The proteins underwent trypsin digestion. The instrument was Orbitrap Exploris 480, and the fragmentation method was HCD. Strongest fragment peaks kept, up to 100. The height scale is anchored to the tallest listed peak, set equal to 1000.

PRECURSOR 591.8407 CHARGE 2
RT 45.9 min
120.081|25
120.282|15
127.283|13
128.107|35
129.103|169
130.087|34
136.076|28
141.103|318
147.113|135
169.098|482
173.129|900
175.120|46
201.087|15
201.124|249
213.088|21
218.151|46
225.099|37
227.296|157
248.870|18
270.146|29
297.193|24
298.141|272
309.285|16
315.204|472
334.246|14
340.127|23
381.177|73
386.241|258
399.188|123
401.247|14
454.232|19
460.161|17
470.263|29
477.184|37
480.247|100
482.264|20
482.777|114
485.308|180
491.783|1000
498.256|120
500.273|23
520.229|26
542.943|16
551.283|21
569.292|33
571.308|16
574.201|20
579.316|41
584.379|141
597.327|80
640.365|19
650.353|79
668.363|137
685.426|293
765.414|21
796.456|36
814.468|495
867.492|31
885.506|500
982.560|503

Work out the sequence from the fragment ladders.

Precursor: m/z 591.8407; charge: 2+; neutral mass: 1181.667 Da.

From the C-terminus, the y series, with water plus one proton (19.018) as its origin:
y1 147.113: +128.095 = K
y2 218.151: +71.038 = A
y3 315.204: +97.053 = P
y4 386.241: +71.037 = A
y5 485.308: +99.067 = V
y6 584.379: +99.071 = V
y7 685.426: +101.047 = T
y8 814.468: +129.042 = E
y9 885.506: +71.038 = A
y10 982.560: +97.054 = P
What is left from the last y ion to MH+: 200.11 = perhaps L/I + S, or T + V (order unknown)

We read the b series from the N-terminus, starting from a proton (1.007):
b2 201.124: +200.117 = perhaps L/I + S, or T + V (order unknown)
b 498.256: +297.132 = a gap, not read here

These steps get as far as {200.117}PAETVVAPAK, leaving the gaps open.

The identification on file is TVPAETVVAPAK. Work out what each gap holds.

TV weighs 200.116, for the gap of 200.117.
The peptide's calculated mass is 1181.666 Da.

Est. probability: 0.99
Annotation:
| m/z | ion |
|---|---|
| 129.10 | y_1-H2O |
| 130.09 | y_1-NH3 |
| 141.10 | int(PA-CO) |
| 147.11 | y_1 |
| 169.10 | int(PA) |
| 173.13 | a_2 |
| 201.09 | int(AE) |
| 201.12 | b_2 |
| 218.15 | y_2 |
| 297.19 | y_3-H2O |
| 298.14 | int(PAE) |
| 315.20 | y_3 |
| 386.24 | y_4 |
| 399.19 | int(PAET) |
| 470.26 | a_5 |
| 480.25 | b_5-H2O |
| 482.78 | y_10-H2O 2+ |
| 485.31 | y_5 |
| 491.78 | y_10 2+ |
| 498.26 | b_5 |
| 584.38 | y_6 |
| 597.33 | int(PAETVV) |
| 685.43 | y_7 |
| 796.46 | y_8-H2O |
| 814.47 | y_8 |
| 867.49 | y_9-H2O |
| 885.51 | y_9 |
| 982.56 | y_10 |